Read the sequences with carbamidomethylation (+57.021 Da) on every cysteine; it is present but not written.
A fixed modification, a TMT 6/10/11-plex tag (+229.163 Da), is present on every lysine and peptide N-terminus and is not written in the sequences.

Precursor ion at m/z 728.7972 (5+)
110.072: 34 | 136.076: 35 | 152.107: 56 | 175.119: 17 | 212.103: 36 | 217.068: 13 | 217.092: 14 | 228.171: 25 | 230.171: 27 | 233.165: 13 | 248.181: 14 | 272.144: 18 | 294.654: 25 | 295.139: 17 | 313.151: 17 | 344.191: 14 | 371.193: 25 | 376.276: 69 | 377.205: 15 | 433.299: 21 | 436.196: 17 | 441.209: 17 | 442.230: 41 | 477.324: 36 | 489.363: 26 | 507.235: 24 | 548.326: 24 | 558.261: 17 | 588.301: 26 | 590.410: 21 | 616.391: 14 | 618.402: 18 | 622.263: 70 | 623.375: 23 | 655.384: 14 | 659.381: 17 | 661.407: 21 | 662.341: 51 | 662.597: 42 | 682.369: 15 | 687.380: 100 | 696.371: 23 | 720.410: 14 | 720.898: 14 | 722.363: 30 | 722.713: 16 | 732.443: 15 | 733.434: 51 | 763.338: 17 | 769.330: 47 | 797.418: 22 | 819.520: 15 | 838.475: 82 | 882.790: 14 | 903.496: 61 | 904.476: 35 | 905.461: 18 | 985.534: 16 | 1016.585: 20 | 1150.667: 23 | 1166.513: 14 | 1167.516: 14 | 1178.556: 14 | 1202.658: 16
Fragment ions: y1 +K at 376.28, y2 +T at 477.32, y3 +I at 590.41, y5 +TQ at 819.52, y8 +PAY at 1150.67, y18+++ at 838.48, b1 +M(+15.99) at 377.21, b3 +PN at 588.30, b4 +V at 687.38, b4-CH4SO at 623.38, internal PNT-H2O at 295.14, internal PNT at 313.15, internal PNTQ at 441.21, H immonium at 110.07, Y immonium at 136.08, whole tag at 230.17
Proposed sequence: M(+15.99)PNVPNTQPAIMKPTEEHPAYTQITK (90%)
Elemental formula: C153[13C]12H266N37[15N]3O47S2 | Monoisotopic mass: 3638.9409 Da | Mass error: +2.4 ppm | Intensity explained: 32% | Source protein: Secretory carrier-associated membrane protein 1 (Scamp1, P56603) | Measured neutral mass: 3638.950 Da

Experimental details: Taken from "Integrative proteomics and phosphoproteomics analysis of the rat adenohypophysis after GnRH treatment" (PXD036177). Sample species: Rattus norvegicus. Sample conditions: material: adenohypophysis; multiplexed conditions: negative control and GnRH (gonadorelin) treated. Protease: trypsin. Mass spectrometer Q Exactive HF, fragmentation HCD.